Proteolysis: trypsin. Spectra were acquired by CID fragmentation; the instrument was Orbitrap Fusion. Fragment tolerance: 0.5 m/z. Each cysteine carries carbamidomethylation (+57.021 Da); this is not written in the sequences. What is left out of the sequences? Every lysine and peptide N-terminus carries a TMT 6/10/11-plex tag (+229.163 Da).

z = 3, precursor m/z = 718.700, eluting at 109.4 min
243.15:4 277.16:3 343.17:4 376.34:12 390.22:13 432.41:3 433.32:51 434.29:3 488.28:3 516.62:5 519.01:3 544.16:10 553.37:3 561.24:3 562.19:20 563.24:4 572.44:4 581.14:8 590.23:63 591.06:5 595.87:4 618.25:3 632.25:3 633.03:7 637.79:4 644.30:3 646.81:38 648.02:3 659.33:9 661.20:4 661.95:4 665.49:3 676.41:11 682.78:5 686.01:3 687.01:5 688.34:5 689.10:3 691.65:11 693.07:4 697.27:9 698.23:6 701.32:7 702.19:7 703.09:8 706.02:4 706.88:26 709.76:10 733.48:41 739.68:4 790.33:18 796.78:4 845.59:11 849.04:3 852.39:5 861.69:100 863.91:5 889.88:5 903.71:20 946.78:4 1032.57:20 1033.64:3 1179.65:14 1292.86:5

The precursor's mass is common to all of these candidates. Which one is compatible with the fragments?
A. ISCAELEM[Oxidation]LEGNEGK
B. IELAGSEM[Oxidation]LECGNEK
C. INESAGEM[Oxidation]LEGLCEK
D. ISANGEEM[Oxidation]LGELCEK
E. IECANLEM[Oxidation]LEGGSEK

A, peptide ISCAELEM[Oxidation]LEGNEGK.

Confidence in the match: 0.99
Fragment assignments:
  343.17 b1+
  376.34 y1+
  433.32 y2+
  434.29 y2+ isotope
  488.28 y7++
  562.19 y3+ or y8++
  590.23 b8++ or b3+
  646.81 b9++
  659.33 y4-NH3+
  676.41 y4+
  733.48 y5+
  790.33 b5+
  845.59 y6-NH3+
  861.69 b13++
  903.71 b6+
  1032.57 b7+
  1033.64 b7+ isotope
  1179.65 b8+
  1292.86 b9+